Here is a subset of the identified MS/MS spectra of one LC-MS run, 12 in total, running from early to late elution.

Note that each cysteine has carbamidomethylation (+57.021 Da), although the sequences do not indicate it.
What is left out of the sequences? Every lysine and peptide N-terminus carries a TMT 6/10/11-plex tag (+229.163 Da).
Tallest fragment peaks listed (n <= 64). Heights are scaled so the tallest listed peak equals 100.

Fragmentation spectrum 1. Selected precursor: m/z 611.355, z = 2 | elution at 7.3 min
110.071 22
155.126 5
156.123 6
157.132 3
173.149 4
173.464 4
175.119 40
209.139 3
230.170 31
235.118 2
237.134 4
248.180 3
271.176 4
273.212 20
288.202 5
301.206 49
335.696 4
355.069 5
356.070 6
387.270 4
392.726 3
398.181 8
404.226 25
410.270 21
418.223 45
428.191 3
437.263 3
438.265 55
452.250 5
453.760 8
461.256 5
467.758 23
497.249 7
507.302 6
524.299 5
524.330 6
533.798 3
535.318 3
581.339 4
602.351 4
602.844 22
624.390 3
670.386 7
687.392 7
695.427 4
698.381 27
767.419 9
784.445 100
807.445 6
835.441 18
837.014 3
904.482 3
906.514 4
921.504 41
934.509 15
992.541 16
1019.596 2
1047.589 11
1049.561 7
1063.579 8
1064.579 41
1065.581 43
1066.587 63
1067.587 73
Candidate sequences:
- AHPYHVIR [99%]
Backbone bonds with an ion: 7 of 7
Neutral mass: 1220.695 Da
Marked peaks:
110.071,Imm-H
175.119,y1
209.139,internal HV-CO
230.170,intact tag
235.118,internal HP
237.134,internal HV
271.176,y2-NH3
273.212,a1
288.202,y2
301.206,b1
387.270,y3
392.726,y6++
398.181,internal HPY
410.270,a2
418.223,b5++
438.265,b2
461.256,y7++
467.758,b6++
497.249,internal PYHV
507.302,y4-NH3
524.299,b7++
524.330,y4
535.318,b3
602.351,precursor-H2O++
602.844,precursor-NH3++
670.386,a4
687.392,y5
698.381,b4
767.419,y6-NH3
784.445,y6
807.445,a5
835.441,b5
904.482,y7-NH3
906.514,a6
921.504,y7
934.509,b6
1019.596,a7
1047.589,b7

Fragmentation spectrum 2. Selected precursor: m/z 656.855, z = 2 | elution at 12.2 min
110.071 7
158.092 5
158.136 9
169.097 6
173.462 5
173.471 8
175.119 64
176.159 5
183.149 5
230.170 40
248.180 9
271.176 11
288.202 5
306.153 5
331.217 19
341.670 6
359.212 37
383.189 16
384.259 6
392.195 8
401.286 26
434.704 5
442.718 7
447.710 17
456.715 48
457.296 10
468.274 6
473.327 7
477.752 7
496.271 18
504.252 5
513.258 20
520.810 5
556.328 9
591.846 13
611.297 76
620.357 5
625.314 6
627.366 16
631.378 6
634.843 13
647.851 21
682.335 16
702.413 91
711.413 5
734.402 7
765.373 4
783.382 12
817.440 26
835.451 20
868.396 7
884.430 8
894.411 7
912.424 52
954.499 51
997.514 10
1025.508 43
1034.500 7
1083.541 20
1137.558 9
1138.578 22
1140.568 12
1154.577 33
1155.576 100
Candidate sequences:
- EHDATELIR [99%]
Backbone bonds with an ion: 8 of 8
Neutral mass: 1311.695 Da
Marked peaks:
110.071,Imm-H
158.092,y1-NH3
175.119,y1
230.170,intact tag
271.176,y2-NH3
288.202,y2
331.217,a1
341.670,b4++
359.212,b1
383.189,b5-H2O++
384.259,y3-NH3
392.195,b5++
401.286,y3
447.710,b6-H2O++
456.715,b6++
468.274,a2
477.752,y8++
496.271,b2
504.252,b7-H2O++
513.258,b7++
611.297,b3
631.378,y5
647.851,precursor-H2O++
682.335,b4
702.413,y6
765.373,b5-H2O
783.382,b5
817.440,y7
884.430,a6
894.411,b6-H2O
912.424,b6
954.499,y8
997.514,a7
1025.508,b7

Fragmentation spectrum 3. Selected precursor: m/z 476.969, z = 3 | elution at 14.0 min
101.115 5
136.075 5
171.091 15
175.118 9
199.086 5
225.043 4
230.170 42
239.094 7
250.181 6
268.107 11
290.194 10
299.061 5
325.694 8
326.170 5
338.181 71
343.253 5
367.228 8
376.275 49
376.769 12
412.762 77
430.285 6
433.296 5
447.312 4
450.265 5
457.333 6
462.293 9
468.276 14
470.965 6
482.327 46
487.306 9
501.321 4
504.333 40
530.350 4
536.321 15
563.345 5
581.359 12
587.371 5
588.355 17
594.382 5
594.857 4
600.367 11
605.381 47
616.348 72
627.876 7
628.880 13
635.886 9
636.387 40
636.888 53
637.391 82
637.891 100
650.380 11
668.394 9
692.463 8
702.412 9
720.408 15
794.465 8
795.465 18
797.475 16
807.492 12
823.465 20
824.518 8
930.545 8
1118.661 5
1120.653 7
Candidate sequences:
- LRPLDQTK [90%]
- LRPLDTQK [5%]
The order of two neighbouring residues is in doubt.
Backbone bonds with an ion: 5 of 7
Neutral mass: 1427.885 Da
Marked peaks (best match):
230.170,intact tag
250.181,b2++
290.194,b3-NH3++
326.170,internal PLD
343.253,b1
376.275,y1
412.762,b5++
468.276,b6-NH3++
470.965,precursor-H2O+++
482.327,b2-NH3
587.371,y3-H2O
588.355,y3-NH3
605.381,y3
692.463,b4-NH3
720.408,y4
807.492,b5-NH3
824.518,b5
930.545,y6

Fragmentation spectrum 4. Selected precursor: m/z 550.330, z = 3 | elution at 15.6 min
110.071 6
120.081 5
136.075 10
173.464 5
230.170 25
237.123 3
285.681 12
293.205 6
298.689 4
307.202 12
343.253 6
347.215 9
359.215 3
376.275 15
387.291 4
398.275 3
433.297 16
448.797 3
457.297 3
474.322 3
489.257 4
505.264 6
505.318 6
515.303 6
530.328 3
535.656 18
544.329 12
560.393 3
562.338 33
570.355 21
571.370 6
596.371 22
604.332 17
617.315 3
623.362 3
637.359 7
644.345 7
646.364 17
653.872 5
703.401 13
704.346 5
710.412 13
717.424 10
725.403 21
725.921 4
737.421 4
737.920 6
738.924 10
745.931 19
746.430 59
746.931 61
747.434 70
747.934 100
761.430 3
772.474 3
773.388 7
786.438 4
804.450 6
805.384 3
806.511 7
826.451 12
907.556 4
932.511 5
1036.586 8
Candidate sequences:
- LNRPLTYGEK [99%]
Backbone bonds with an ion: 8 of 9
Neutral mass: 1647.968 Da
Marked peaks:
136.075,Imm-Y
230.170,intact tag
298.689,b3-NH3++
307.202,b3++
343.253,b1
347.215,b4-NH3++
376.275,y1
457.297,b2
505.318,y2
544.329,b7++
562.338,y3
596.371,b3-NH3
637.359,b9++
653.872,y9++
725.403,y4
806.511,b5-NH3
826.451,y5
907.556,b6-NH3
1036.586,y7

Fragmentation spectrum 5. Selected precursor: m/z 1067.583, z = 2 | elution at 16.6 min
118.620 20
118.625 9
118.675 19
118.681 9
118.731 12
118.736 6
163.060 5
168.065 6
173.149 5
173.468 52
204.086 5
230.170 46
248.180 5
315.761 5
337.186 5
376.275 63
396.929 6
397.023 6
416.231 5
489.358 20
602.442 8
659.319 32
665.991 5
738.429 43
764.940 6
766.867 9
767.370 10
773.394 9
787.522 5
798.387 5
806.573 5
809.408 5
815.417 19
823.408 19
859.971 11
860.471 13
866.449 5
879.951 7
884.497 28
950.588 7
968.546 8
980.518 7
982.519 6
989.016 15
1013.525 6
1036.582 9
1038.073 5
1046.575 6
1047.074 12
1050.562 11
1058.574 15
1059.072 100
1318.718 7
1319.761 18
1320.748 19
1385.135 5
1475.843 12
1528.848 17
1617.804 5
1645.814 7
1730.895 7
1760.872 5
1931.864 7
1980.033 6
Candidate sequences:
- GEQDRPGSQYGQLIK [99%]
Backbone bonds with an ion: 8 of 14
Neutral mass: 2133.151 Da
Marked peaks:
230.170,intact tag
376.275,y1
416.231,b2
489.358,y2
602.442,y3
659.319,b4
738.429,y11++
766.867,b12++
767.370,b12++ M+1
787.522,y5
798.387,b5-NH3
815.417,b5
823.408,b13++
859.971,y13++
860.471,y13++ M+1
879.951,b14++
950.588,y6
1058.574,precursor-H2O++
1059.072,precursor-NH3++
1319.761,y10
1475.843,y11
1617.804,a13
1645.814,b13

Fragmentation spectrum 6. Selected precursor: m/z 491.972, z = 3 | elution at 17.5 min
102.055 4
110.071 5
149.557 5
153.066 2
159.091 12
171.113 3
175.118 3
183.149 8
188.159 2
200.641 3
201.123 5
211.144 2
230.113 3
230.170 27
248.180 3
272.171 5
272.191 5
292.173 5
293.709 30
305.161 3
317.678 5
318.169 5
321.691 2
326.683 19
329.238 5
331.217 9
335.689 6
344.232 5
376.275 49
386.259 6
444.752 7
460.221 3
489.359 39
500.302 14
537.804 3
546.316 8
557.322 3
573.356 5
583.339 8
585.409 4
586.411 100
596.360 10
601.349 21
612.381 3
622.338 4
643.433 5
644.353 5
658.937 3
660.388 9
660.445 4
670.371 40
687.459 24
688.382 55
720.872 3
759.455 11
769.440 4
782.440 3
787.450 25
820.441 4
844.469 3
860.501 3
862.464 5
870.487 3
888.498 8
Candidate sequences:
- VGNTSVTPLK [99%]
Backbone bonds with an ion: 9 of 9
Neutral mass: 1472.894 Da
Marked peaks:
183.149,internal PL-CO
201.123,internal VT
211.144,internal PL
230.170,intact tag
293.709,y3++
329.238,b1
344.232,y4++
376.275,y1
386.259,b2
489.359,y2
500.302,b3
573.356,a4
583.339,b4-H2O
586.411,y3
601.349,b4
660.388,a5
670.371,b5-H2O
687.459,y4
688.382,b5
759.455,a6
769.440,b6-H2O
787.450,b6
860.501,a7
870.487,b7-H2O
888.498,b7

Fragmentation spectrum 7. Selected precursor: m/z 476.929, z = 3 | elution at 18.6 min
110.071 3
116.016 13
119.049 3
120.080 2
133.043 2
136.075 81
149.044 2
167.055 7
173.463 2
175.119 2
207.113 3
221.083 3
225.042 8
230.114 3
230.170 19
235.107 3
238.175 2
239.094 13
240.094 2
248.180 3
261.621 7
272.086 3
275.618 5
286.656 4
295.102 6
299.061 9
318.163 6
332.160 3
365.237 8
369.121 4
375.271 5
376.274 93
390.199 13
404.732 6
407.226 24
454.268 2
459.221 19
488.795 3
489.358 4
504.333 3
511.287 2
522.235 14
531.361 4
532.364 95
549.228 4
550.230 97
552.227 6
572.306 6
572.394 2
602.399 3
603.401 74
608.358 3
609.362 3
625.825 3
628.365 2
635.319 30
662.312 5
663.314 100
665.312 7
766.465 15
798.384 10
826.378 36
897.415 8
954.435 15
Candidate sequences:
- CCLYAGVK [99%]
Backbone bonds with an ion: 7 of 7
Neutral mass: 1427.765 Da
Marked peaks:
133.043,Imm-C(cam)
136.075,Imm-Y
207.113,internal YA-CO
230.170,intact tag
235.107,internal YA
238.175,y2++
376.274,y1
390.199,b1
522.235,a2
532.364,y3
550.230,b2
603.401,y4
635.319,a3
663.314,b3
766.465,y5
798.384,a4
826.378,b4
897.415,b5
954.435,b6

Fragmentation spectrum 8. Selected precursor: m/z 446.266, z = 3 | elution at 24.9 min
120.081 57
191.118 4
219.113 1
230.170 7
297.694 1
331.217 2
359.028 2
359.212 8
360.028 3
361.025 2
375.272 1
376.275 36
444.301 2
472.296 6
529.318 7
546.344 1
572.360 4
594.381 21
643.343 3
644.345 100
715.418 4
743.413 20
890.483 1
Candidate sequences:
- EIGDVFAK [99%]
Backbone bonds with an ion: 7 of 7
Neutral mass: 1335.776 Da
Marked peaks:
120.081,Imm-F
191.118,internal FA-CO
219.113,internal FA
230.170,intact tag
297.694,y3++
331.217,a1
359.212,b1
376.275,y1
444.301,a2
472.296,b2
529.318,b3
594.381,y3
644.345,b4
715.418,a5
743.413,b5
890.483,b6

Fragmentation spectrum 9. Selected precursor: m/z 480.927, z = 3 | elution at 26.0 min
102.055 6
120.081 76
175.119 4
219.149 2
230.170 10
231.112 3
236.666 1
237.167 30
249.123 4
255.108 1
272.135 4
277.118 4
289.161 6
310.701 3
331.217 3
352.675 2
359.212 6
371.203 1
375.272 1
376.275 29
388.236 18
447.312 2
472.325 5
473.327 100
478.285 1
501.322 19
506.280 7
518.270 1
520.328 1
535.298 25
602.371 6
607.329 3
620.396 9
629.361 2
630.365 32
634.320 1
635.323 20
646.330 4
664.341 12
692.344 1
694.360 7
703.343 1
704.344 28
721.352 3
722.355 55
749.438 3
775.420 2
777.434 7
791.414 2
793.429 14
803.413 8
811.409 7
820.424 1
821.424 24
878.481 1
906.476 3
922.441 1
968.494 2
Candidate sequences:
- TGIEFEFVNR [99%]
Backbone bonds with an ion: 8 of 9
Neutral mass: 1439.759 Da
Marked peaks:
102.055,Imm-E
120.081,Imm-F
175.119,y1
230.170,intact tag
249.123,internal EF-CO
272.135,y2-NH3
277.118,internal EF
289.161,y2
331.217,b1
371.203,y3-NH3
388.236,b2
473.327,a3
501.322,b3
518.270,y4-NH3
535.298,y4
602.371,a4
630.365,b4
646.330,y5-H2O
664.341,y5
749.438,a5
777.434,b5
811.409,y6
878.481,a6
906.476,b6
922.441,y7-H2O
Probably co-isolated: EFESVFPK, charge 3, m/z 480.94; its peaks: y1 376.275, b2 506.280, y3 620.396, b3 635.323, b4 722.355, b5 821.424, b6 968.494

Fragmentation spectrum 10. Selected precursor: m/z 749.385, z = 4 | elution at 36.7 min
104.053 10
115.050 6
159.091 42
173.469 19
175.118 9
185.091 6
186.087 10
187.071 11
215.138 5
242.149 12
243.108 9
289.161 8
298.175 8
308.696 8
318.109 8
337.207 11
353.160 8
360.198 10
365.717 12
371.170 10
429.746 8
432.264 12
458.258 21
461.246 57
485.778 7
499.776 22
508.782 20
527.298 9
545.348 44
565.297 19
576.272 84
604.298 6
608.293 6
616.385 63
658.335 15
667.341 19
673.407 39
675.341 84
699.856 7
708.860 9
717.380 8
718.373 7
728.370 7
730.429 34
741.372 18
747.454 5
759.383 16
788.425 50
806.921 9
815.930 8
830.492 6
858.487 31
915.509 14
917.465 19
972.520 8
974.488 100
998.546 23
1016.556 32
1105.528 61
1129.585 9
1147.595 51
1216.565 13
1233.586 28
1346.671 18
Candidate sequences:
- TTIAGGQGTMWTTLLQMGELVDTANR [99%]
Backbone bonds with an ion: 21 of 25
Neutral mass: 2993.511 Da
Marked peaks:
104.053,Imm-M
115.050,internal GG
159.091,Imm-W
175.118,y1
186.087,internal GQ
187.071,internal GE
215.138,internal TI
242.149,internal LQ
243.108,internal GGQ
289.161,y2
318.109,internal MGE
360.198,y3
432.264,b2
461.246,y4
545.348,b3
576.272,y5
608.293,y11-H2O++
616.385,b4
673.407,b5
675.341,y6
730.429,b6
788.425,y7
830.492,a7
858.487,b7
915.509,b8
917.465,y8
974.488,y9
998.546,b9-H2O
1016.556,b9
1105.528,y10
1129.585,b10-H2O
1147.595,b10
1216.565,y11-NH3
1233.586,y11
1346.671,y12

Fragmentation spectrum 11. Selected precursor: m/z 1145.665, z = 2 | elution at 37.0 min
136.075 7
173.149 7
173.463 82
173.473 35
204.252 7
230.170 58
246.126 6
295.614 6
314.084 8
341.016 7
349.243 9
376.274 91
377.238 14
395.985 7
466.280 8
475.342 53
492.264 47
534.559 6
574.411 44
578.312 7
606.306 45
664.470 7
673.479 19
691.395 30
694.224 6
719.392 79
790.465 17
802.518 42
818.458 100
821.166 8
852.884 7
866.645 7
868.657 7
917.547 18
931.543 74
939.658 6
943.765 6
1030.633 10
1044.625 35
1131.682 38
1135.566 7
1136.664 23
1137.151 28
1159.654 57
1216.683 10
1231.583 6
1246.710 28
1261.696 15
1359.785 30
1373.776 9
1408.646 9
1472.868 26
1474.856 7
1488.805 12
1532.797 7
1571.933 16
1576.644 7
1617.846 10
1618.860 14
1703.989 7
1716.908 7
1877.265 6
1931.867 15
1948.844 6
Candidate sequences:
- FDNLVLLDTLDEVVVK [99%]
Backbone bonds with an ion: 15 of 15
Neutral mass: 2289.315 Da
Marked peaks:
230.170,intact tag
349.243,a1
376.274,y1
377.238,b1
475.342,y2
492.264,b2
574.411,y3
578.312,a3
606.306,b3
673.479,y4
691.395,a4
719.392,b4
790.465,a5
802.518,y5
818.458,b5
917.547,y6
931.543,b6
1030.633,y7
1044.625,b7
1131.682,y8
1136.664,precursor-H2O++
1137.151,precursor-NH3++
1159.654,b8
1246.710,y9
1359.785,y10
1373.776,b10
1472.868,y11
1488.805,b11
1571.933,y12
1617.846,b12
1618.860,b12 M+1
1716.908,b13

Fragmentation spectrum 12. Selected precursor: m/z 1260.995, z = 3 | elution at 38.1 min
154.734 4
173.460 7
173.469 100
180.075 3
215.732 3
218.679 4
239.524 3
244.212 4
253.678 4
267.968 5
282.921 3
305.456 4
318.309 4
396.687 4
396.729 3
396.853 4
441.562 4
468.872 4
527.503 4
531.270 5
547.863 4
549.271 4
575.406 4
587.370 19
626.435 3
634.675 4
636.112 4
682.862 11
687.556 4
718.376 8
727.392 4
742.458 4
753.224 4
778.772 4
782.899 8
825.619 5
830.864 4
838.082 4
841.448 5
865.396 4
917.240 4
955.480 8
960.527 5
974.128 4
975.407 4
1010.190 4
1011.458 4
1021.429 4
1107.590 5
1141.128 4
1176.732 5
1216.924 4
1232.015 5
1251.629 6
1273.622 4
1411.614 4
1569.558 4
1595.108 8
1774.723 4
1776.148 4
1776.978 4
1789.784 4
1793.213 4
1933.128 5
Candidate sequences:
- DWPVNNPAQLAEVLSALEAVQAQFNSTAPGGK [90%]
Backbone bonds with an ion: 8 of 31
Neutral mass: 3779.963 Da
Marked peaks:
531.270,b2
587.370,y4
727.392,b4
841.448,b5
955.480,b6
960.527,y8
1107.590,y9
1251.629,b9

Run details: The sample analysed here came from Thermochaetoides thermophila. Conditions of this sample: strain: CGMCC 3.17990; material: mycelium; medium: CCM medium; time: 3 days growth; temperature: 30, 50 and 55 °C mixed in one TMT set; fraction: 2. Digestion: trypsin. Recorded with HCD fragmentation (instrument: Q Exactive Plus).